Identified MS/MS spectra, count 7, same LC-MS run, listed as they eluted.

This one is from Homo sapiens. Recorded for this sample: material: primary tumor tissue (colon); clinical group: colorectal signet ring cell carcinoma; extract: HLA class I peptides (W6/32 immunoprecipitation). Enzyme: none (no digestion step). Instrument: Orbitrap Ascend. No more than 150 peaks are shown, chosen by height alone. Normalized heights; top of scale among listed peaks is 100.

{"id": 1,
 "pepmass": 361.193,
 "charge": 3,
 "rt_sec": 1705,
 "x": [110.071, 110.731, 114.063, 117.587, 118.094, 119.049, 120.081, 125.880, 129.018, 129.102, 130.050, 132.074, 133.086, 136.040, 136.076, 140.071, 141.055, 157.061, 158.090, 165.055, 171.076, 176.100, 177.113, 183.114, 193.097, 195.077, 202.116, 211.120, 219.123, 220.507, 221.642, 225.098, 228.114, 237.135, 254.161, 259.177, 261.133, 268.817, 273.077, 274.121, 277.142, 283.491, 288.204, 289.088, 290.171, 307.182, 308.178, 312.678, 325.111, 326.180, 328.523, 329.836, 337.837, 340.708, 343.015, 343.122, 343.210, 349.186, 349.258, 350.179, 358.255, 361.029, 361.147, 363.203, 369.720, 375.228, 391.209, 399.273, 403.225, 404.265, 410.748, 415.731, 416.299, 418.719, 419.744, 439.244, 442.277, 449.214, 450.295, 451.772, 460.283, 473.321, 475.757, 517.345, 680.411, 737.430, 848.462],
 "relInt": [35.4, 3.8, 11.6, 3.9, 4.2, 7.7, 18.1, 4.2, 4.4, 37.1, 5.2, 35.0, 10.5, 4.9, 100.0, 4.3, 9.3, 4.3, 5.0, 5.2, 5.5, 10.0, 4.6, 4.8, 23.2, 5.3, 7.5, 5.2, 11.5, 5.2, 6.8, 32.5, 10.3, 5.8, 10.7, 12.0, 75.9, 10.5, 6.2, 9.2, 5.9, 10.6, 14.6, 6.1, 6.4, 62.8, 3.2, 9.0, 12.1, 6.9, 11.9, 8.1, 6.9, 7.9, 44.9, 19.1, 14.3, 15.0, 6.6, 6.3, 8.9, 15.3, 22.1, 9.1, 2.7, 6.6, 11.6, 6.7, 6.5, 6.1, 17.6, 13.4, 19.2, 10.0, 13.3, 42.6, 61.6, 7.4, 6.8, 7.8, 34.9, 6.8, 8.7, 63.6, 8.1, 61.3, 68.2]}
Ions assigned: imm. Y at 136.076, y4^2 at 259.177, y2 at 288.204, y5^2 at 340.708, y3-NH3 at 399.273, y3 at 416.299, y7^2 at 419.744, y8-NH3^2 at 475.757, y4 at 517.345, y5 at 680.411, y6 at 737.430
Top candidate: NETGYTKRL
Confidence: secure, 99%
Backbone bonds with an ion: 6 of 8
Measured neutral mass: 1080.557 Da

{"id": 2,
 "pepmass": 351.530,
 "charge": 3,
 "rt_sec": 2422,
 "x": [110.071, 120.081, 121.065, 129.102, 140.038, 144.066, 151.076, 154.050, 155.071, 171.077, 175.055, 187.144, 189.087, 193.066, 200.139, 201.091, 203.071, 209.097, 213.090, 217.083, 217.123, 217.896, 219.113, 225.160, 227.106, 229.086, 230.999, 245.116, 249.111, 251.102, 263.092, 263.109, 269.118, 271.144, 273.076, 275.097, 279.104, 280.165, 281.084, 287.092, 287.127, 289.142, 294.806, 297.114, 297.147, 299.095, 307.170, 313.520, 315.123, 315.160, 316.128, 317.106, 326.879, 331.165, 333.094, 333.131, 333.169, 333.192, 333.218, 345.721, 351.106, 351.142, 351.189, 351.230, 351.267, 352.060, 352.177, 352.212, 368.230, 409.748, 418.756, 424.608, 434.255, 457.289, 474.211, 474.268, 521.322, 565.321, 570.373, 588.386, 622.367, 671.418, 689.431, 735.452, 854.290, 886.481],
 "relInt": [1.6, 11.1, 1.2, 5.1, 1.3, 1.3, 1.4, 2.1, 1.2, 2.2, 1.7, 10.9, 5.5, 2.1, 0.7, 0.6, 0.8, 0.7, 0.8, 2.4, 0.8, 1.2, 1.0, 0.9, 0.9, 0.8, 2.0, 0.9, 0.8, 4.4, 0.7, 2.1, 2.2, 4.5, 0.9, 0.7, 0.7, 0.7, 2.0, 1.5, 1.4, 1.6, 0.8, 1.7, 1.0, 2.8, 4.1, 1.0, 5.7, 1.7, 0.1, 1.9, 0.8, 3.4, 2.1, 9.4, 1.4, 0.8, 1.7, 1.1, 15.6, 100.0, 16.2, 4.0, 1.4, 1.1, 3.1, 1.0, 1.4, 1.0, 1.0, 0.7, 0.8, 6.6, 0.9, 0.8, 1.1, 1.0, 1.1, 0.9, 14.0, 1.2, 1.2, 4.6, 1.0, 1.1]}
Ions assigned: imm. F at 120.081, a2 at 189.087, b2 at 217.083, y6^2 at 368.230, y7-H2O^2 at 409.748, y7^2 at 418.756, internal TRAK at 457.289, y8-H2O^2 at 474.268, y4 at 521.322, y5 at 622.367, y6 at 735.452
Top candidate: SETLTRAKF
Confidence: secure, 98%
Backbone bonds with an ion: 4 of 8
Measured neutral mass: 1051.568 Da

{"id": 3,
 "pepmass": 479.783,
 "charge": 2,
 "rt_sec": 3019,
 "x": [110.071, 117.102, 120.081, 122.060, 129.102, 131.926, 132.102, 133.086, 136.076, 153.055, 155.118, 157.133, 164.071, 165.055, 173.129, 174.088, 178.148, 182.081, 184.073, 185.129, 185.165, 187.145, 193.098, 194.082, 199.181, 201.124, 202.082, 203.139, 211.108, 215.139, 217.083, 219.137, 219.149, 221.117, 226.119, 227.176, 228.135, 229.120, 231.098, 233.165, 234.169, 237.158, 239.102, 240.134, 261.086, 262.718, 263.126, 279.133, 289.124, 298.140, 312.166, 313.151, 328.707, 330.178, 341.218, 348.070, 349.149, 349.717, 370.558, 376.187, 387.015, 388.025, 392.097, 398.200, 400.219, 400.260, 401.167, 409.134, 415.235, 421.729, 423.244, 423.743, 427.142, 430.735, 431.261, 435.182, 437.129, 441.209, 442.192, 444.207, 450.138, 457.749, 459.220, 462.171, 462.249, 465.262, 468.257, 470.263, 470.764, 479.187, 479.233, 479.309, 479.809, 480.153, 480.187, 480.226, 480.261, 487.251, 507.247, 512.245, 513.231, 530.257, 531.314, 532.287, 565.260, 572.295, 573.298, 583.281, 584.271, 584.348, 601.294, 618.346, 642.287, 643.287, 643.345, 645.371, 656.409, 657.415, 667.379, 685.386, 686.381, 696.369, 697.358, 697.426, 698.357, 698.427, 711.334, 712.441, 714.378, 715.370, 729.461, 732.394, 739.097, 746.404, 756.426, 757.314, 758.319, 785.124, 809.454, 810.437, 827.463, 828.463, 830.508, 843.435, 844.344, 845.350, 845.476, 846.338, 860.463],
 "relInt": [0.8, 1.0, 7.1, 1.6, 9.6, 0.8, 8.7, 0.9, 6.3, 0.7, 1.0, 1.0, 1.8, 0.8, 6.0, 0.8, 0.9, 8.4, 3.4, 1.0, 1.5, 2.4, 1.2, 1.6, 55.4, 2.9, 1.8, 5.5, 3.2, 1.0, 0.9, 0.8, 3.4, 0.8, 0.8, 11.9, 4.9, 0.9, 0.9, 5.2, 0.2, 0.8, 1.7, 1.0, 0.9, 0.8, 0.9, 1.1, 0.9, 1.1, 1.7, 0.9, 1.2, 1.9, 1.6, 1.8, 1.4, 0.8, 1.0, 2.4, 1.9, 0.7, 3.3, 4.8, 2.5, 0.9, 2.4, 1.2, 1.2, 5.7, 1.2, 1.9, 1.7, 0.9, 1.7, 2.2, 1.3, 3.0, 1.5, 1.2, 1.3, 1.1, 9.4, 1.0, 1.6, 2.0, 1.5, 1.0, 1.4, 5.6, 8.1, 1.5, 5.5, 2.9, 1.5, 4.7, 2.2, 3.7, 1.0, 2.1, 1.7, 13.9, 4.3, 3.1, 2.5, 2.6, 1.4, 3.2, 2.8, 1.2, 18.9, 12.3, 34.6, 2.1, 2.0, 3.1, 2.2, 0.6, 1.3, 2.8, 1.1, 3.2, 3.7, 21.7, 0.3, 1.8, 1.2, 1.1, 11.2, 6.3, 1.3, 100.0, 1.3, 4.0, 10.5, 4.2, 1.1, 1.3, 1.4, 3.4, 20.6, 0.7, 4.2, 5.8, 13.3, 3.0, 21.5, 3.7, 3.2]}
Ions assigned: y1 at 132.102, internal NS-CO at 174.088, internal NS-H2O at 184.073, y2-H2O at 185.129, a2 at 199.181, internal NS at 202.082, y2 at 203.139, b2 at 227.176, internal LN at 228.135, internal NSK-H2O at 312.166, internal NSK at 330.178, b3 at 341.218, internal KEAA at 400.219, y8^2 at 423.244, internal NSKE at 459.220, y5 at 531.314, y6 at 618.346, b6-H2O at 667.379, b6 at 685.386, y7-H2O at 714.378, y7 at 732.394, b7 at 756.426, b8-H2O at 809.454, b8-NH3 at 810.437, b8 at 827.463, b8 M+1 at 828.463, y8 at 845.476
Top candidate: LLNSKEAAL
Confidence: secure, 99%
Backbone bonds with an ion: 7 of 8
Measured neutral mass: 957.551 Da

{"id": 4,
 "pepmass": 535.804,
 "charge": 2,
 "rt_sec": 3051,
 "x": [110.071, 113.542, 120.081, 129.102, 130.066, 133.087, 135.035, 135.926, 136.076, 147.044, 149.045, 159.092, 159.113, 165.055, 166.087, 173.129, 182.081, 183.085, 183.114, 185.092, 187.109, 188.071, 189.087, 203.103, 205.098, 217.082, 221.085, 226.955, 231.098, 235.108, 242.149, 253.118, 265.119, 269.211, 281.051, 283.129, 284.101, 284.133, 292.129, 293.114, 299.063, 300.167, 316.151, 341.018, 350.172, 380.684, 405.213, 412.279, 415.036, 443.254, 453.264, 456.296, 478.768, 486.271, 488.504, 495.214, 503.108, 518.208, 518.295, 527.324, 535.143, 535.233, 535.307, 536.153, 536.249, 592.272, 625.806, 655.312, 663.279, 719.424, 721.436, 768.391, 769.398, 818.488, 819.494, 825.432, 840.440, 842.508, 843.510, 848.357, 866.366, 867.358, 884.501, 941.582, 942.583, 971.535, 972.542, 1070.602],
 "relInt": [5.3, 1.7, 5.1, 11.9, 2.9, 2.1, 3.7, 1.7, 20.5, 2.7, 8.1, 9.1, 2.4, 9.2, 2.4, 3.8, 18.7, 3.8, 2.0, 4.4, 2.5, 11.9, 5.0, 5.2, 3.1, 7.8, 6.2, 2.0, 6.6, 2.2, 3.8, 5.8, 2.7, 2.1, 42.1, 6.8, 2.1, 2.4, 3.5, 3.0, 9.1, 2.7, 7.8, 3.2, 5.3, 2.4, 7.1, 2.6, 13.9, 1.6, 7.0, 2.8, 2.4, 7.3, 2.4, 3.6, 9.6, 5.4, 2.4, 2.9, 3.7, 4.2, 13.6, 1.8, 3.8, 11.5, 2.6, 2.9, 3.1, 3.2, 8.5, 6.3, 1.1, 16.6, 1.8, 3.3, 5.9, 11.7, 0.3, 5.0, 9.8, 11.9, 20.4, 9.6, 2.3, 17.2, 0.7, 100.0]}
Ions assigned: imm. F at 120.081, imm. Y at 136.076, a2 at 159.113, y1 at 166.087, b2 at 187.109, y2-H2O at 235.108, y2 at 253.118, b3 at 350.172, b8^2 at 453.264, y8^2 at 486.271, y6 at 721.436, b7 at 818.488, b7 M+1 at 819.494, y7 at 884.501, y8 at 971.535, y8 M+1 at 972.542, precursor at 1070.602
Top candidate: VSYLRAKSF
Confidence: secure, 99%
Backbone bonds with an ion: 5 of 8
Measured neutral mass: 1069.593 Da

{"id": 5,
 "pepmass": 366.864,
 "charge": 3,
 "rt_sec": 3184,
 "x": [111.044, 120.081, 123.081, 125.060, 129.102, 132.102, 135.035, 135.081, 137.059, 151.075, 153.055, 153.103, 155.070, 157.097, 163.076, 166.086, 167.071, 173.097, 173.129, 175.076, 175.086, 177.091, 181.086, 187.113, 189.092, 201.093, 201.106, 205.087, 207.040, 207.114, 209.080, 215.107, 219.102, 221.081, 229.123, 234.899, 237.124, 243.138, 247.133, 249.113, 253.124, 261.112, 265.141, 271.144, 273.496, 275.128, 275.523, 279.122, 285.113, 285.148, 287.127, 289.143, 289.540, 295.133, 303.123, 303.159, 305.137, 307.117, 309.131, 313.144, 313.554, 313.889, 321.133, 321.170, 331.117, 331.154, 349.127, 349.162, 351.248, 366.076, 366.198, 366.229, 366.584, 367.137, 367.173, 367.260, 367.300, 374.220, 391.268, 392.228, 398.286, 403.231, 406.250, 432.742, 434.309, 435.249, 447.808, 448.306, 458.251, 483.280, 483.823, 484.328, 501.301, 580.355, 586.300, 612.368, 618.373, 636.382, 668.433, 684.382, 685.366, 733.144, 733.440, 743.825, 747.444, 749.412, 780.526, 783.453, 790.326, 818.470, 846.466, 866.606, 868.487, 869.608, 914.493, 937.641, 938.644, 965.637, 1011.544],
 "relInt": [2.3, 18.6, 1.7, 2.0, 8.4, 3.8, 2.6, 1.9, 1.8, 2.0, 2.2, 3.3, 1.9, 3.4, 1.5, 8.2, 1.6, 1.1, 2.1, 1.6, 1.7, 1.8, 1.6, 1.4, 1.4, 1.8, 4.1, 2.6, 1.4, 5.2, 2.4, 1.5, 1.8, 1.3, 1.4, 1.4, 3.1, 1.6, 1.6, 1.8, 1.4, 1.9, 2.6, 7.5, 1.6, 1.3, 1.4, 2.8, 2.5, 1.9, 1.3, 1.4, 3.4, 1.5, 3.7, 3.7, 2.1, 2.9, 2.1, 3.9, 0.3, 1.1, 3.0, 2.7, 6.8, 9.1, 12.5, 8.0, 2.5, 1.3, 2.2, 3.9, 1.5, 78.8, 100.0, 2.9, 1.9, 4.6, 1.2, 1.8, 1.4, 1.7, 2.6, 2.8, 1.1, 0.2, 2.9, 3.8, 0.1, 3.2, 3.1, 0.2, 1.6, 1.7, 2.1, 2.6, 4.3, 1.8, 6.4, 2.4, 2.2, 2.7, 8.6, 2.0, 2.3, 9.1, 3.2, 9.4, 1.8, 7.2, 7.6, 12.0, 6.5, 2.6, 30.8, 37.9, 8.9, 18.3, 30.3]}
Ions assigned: imm. F at 120.081, a2 at 157.097, y1 at 166.086, y2 at 237.124, y6^2 at 392.228, b8-H2O^2 at 458.251, internal PMVRK at 612.368, y5 at 684.382, y6 at 783.453, y7 at 914.493, y8 at 1011.544
Top candidate: SPMVRKYAF
Confidence: secure, 99%
Backbone bonds with an ion: 6 of 8
Measured neutral mass: 1097.570 Da

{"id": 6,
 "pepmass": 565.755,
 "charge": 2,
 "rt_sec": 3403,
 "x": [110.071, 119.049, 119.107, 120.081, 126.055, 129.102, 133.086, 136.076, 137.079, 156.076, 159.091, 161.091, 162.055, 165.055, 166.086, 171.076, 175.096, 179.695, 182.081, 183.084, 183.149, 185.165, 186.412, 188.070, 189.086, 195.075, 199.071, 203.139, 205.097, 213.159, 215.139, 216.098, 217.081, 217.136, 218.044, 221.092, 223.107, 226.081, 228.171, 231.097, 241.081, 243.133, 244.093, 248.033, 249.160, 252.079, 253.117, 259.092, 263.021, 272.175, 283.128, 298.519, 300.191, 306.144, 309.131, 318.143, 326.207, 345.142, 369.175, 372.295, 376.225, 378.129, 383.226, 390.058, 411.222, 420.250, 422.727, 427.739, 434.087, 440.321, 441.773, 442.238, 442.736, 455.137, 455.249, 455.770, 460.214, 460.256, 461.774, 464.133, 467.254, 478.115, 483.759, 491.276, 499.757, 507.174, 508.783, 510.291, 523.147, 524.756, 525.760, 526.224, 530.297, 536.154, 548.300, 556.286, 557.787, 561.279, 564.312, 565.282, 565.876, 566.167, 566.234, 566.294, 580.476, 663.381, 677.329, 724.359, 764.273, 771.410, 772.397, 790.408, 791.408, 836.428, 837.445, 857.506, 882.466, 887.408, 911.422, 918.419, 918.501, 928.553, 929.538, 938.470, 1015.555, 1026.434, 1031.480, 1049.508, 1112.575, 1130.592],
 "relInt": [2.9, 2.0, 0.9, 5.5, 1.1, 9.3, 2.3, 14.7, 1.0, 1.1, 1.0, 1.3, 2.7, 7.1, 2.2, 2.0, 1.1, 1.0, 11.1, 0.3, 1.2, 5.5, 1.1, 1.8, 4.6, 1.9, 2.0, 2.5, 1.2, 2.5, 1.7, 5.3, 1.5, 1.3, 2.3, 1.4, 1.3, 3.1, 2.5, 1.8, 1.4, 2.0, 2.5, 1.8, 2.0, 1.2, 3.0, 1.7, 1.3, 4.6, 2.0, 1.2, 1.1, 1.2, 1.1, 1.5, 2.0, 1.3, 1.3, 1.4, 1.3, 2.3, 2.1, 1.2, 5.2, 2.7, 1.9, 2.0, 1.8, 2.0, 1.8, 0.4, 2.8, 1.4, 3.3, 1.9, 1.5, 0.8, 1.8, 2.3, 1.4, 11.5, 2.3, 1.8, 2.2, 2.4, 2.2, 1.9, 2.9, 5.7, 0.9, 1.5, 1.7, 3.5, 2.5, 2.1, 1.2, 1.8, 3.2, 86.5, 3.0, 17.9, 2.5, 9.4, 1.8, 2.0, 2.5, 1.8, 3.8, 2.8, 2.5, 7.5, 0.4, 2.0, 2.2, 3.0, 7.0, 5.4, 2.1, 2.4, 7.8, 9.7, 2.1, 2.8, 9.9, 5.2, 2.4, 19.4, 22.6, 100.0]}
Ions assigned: imm. F at 120.081, imm. Y at 136.076, imm. Y M+1 at 137.079, y1 at 182.081, y1 M+1 at 183.084, a2 at 216.098, b2-H2O at 226.081, b2 at 244.093, y2 at 283.128, y3 at 411.222, y4 at 510.291, y6 at 772.397, y7 at 887.408
Top candidate: NEDFDVKTY
Confidence: probable, 90%
Backbone bonds with an ion: 6 of 8
Measured neutral mass: 1129.495 Da

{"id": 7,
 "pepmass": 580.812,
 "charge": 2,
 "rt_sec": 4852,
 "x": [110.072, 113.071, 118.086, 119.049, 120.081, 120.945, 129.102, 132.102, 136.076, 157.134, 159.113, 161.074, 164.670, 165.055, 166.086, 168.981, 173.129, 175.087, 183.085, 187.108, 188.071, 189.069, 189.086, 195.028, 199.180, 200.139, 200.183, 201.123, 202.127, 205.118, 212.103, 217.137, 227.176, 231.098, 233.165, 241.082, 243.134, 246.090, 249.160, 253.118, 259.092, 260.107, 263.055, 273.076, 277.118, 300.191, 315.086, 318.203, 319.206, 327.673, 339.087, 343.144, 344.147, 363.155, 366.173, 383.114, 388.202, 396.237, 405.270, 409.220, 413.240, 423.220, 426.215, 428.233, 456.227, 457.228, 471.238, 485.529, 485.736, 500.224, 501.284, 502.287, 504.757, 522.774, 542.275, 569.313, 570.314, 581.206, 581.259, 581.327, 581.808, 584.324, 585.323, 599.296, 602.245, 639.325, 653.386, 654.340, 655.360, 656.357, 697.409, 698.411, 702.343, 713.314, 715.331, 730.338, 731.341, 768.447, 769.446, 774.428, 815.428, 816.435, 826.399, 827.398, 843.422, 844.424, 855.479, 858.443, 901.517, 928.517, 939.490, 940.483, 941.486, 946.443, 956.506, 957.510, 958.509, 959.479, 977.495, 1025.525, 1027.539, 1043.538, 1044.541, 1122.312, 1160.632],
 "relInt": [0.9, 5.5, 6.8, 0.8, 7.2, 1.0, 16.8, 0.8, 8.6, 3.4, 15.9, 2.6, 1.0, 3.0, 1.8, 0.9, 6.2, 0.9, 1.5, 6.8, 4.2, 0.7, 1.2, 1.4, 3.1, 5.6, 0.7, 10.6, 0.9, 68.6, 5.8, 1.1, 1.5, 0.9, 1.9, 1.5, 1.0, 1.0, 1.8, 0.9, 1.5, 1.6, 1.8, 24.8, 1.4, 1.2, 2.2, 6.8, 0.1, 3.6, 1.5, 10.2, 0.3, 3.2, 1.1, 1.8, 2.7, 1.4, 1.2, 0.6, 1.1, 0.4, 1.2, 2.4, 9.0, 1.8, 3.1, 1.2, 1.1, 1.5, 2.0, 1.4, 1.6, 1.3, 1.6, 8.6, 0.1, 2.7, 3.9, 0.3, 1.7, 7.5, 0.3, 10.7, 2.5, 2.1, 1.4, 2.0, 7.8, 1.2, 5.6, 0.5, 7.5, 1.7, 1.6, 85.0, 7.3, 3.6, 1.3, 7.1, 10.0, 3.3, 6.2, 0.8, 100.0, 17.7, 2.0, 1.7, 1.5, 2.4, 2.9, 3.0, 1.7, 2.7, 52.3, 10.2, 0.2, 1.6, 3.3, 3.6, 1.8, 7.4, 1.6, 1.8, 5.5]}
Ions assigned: y1 at 118.086, a2 at 161.074, internal IS-CO at 173.129, y2-H2O at 187.108, b2 at 189.069, internal II-CO at 199.180, internal AK at 200.139, internal II-CO M+1 at 200.183, internal IS at 201.123, internal IS M+1 at 202.127, y2 at 205.118, internal PN at 212.103, internal II at 227.176, internal NM at 246.090, b3 at 260.107, y3-H2O at 300.191, y3 at 318.203, y3 M+1 at 319.206, internal PNM at 343.144, internal PNM M+1 at 344.147, b4 at 388.202, internal MAKP at 428.233, internal PNMI at 456.227, internal PNMI M+1 at 457.228, internal KPNM at 471.238, internal PNMII at 569.313, internal PNMII M+1 at 570.314, b6 at 599.296, a7 at 702.343, b7-NH3 at 713.314, b7 at 730.338, b7 M+1 at 731.341, a8 at 815.428, a8 M+1 at 816.435, b8-NH3 at 826.399, b8-NH3 M+1 at 827.398, b8 at 843.422, b8 M+1 at 844.424, y8 at 901.517, a9 at 928.517, b9 at 956.506, b9 M+1 at 957.510, b9 M+2 at 958.509, b10-H2O at 1025.525, b10 at 1043.538, b10 M+1 at 1044.541
Top candidate: GMAKPNMIISV
Confidence: secure, 99%
Backbone bonds with an ion: 8 of 10
Measured neutral mass: 1159.609 Da